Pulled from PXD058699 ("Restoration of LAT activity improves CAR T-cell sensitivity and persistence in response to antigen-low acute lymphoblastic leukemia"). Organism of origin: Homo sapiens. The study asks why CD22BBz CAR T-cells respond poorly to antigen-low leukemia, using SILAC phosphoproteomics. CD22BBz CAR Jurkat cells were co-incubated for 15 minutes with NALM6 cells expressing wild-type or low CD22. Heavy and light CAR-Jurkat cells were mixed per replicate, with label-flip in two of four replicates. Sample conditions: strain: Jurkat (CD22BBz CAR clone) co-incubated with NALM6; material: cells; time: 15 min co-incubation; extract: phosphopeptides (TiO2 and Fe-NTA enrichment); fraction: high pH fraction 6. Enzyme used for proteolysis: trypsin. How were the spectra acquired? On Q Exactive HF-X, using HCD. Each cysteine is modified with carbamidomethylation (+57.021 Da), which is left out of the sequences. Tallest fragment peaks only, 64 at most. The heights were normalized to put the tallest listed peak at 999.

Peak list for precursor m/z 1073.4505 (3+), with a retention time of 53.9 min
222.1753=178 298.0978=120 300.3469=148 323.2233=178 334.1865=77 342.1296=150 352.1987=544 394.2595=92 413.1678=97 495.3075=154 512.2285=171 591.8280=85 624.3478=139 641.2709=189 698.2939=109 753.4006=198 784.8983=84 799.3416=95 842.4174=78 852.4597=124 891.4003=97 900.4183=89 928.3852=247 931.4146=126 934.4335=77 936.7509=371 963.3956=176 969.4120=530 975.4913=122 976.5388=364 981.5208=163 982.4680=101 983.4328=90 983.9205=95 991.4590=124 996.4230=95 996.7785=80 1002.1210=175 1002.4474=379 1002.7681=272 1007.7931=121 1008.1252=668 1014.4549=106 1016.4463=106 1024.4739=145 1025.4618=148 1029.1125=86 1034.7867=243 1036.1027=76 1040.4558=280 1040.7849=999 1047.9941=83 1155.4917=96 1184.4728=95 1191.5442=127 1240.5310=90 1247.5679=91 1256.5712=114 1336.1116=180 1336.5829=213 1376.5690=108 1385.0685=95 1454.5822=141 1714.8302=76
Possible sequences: {"TLHCEGTEINS(+79.97)DDEQES(+79.97)K(+4.03)EVEETATAK(+4.03)": "99%"}
Elemental formula: C122H190[2H]8N34O61P2S; Share of listed intensity explained: 40%; Precursor neutral mass: 3217.330 Da; Order not shown by the fragments: T1-H3, I9-D12, D13-E19, A26-K27
Labelled peaks:
y2 222.18
y3 323.22
y4 394.26
y5 495.31
y6 624.35
y7 753.40
y8 852.46
y15^2+ 891.40
b3 352.20
b4 512.23
b5 641.27
b6 698.29
b7 799.34
b8 928.39
y11-H3PO4^2+ 591.83
y14-H3PO4^2+ 784.90
y15-H3PO4^2+ 842.42
y17-H3PO4^2+ 983.43
y18-H3PO4^2+ 1040.46
b3-H2O 334.19
b13-H3PO4 1454.58
p-H3PO4^3+ 1040.78
int(HC) 298.10